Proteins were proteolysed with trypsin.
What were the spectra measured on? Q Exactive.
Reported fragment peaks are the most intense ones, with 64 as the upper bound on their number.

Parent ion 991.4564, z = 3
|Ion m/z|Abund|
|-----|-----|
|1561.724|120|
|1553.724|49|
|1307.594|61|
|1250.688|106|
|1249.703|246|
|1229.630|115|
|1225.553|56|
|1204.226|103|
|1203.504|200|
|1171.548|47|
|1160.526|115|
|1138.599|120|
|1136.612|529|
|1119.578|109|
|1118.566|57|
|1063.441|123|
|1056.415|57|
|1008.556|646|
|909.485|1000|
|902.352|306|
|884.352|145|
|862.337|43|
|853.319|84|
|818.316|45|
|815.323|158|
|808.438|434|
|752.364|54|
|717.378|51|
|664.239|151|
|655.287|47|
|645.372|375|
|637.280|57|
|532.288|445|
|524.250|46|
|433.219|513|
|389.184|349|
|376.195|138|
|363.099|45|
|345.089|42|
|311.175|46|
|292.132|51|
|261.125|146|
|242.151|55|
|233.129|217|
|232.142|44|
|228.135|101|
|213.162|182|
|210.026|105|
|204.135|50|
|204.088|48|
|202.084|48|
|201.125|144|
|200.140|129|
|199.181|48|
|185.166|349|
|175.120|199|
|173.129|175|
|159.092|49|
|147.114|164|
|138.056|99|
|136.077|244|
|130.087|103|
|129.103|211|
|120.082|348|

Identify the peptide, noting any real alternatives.
IDAHSMC[Carbamidomethyl]SPGFSC[Carbamidomethyl]DSALQVTYIVGGSGR
ID confidence: confident, 99%
Alternatives: none in contention

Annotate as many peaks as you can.
120.082 F immonium; 136.077 Y immonium; 175.120 y1; 185.166 internal IV-CO; 200.140 internal QV-CO; 201.125 a2; 202.084 internal GGS; 213.162 internal IV; 228.135 internal QV; 232.142 y2; 242.151 internal LQ; 292.132 internal GFS; 345.089 internal SC[Carbamidomethyl]D-H2O; 363.099 internal SC[Carbamidomethyl]D; 376.195 y4; 389.184 internal SPGF; 433.219 y5; 524.250 b5; 532.288 y6; 637.280 b6-H2O; 645.372 y7; 655.287 b6; 808.438 y8; 815.323 b7; 862.337 b16++; 884.352 b8-H2O; 902.352 b8; 909.485 y9; 1008.556 y10; 1119.578 y11-NH3; 1136.612 y11; 1203.504 b11; 1249.703 y12

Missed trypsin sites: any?
None.

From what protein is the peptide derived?
(thale cress) hypothetical protein (AT9943_LOCUS613, A0A7G2DV64), residues 230 to 257; number of other genes with the same peptide: 3.

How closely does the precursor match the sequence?
The theoretical value, m/z 991.4494, yields a relative error of +7.1 ppm.

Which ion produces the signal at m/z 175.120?
m/z 175.120 represents y1, namely the last residue (R), charge 1+.